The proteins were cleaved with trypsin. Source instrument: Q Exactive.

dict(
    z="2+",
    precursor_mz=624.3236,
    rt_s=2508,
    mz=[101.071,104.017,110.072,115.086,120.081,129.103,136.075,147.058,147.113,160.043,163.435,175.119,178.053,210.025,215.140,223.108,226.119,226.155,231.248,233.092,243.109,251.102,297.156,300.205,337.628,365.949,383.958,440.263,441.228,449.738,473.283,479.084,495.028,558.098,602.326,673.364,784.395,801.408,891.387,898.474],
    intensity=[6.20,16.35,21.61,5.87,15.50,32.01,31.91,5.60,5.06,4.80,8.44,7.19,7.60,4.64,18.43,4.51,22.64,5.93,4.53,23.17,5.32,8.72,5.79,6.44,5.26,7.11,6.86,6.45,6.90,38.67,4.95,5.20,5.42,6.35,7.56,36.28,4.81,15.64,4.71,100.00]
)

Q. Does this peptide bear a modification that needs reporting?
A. No, none.

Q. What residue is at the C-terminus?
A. Arginine, written R.

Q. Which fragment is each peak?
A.
  898.474 y8
  449.738 y8(2+)
  673.364 y6
  136.075 imm Y
  233.092 b2-H2O
  226.119 int. PQ
  251.102 b2
  602.326 y5
  175.119 y1
  441.228 y8-NH3(2+)
  101.071 imm Q
  297.156 int. PQA
  473.283 y4
  784.395 y7-NH3
  223.108 a2

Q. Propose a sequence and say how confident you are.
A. YSVPQAELQGR - very strong

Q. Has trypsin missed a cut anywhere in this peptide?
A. None were missed.

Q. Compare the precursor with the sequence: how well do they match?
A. That is an error of +1.6 ppm, since the calculated m/z is 624.3226.

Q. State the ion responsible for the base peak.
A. The peak at m/z 898.474 is the ion y8, which here means the last 8 residues (PQAELQGR), charge 1+.